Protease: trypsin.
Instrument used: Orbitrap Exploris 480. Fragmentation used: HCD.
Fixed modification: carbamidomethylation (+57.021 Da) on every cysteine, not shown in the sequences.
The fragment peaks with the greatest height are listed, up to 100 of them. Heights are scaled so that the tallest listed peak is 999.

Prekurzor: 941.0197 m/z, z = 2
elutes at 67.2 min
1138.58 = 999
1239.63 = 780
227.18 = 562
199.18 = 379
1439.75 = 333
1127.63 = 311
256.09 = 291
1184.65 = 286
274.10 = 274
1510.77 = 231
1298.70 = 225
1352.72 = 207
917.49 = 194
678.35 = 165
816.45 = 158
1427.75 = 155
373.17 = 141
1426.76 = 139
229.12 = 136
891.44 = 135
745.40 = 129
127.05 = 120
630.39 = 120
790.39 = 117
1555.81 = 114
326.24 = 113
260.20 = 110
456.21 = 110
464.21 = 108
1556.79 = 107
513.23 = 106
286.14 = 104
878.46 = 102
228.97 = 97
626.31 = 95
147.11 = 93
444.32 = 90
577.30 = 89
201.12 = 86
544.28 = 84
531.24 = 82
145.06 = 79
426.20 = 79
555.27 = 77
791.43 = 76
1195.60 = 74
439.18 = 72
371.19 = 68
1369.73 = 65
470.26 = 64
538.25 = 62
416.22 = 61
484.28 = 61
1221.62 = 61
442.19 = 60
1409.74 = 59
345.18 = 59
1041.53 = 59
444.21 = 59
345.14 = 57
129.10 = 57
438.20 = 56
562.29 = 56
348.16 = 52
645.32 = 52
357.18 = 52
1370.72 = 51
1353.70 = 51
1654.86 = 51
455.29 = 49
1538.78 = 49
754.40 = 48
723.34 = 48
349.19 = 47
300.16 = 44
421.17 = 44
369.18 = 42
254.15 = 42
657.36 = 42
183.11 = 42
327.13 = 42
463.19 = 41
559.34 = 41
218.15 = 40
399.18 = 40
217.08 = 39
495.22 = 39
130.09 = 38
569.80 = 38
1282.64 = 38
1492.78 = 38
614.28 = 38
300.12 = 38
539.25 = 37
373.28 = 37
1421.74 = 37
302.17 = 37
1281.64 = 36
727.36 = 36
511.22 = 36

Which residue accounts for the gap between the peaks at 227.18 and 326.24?
Gap 99.06: valine (V), residue mass 99.07.

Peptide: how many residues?
Residues: 19.

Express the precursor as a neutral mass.
Multiplying (m/z − 1.00728) by 2 gives a neutral mass of 1880.025 Da.

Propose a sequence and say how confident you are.
LIVEGANGPLTADADAILK
ID confidence: 0.99

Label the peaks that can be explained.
{"y1": 147.11, "y2": 260.20, "y3": 373.28, "y4": 444.32, "y5": 559.34, "y6": 630.39, "y7": 745.40, "y8": 816.45, "y9": 917.49, "y11": 1127.63, "y12": 1184.65, "y13": 1298.70, "y14": 1369.73, "y15": 1426.76, "y16": 1555.81, "y17": 1654.86, "b2": 227.18, "b3": 326.24, "b4": 455.29, "b8": 754.40, "y1-18": 129.10, "y1-17": 130.09, "y14-17": 1352.72, "y15-17": 1409.74, "y16-17": 1538.78, "a2": 199.18, "internal VEG": 286.14, "internal VEGA": 357.18, "internal ADAI": 371.19}

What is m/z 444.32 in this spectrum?
For m/z 444.32, the assignment is y4: the last 4 residues (AILK), charge 1+.